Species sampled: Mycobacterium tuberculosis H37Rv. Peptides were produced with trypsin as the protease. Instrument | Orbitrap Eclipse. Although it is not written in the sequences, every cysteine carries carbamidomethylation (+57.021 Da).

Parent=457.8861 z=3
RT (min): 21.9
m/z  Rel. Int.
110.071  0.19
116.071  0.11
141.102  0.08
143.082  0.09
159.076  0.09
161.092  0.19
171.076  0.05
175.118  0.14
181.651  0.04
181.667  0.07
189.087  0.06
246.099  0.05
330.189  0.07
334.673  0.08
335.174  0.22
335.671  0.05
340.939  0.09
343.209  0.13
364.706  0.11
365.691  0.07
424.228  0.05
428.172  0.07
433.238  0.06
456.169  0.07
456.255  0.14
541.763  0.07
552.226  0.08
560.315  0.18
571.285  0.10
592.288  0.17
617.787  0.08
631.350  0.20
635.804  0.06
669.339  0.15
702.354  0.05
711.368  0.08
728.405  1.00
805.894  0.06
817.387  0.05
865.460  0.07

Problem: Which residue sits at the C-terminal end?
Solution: Arginine, R.

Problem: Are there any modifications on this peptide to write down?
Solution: Negative.

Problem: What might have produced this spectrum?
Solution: TSTGCHPAGGATVR
Est. probability: 99%

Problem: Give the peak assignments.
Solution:
110.071	imm H
159.076	TG internal
161.092	a2
171.076	b2-H2O
175.118	y1
189.087	b2
364.706	y8++
424.228	y9-H2O++
433.238	y9++
456.169	TGCH internal
541.763	y11++
560.315	y6
592.288	y12++
631.350	y7
635.804	y13++
711.368	y8-NH3
728.405	y8
865.460	y9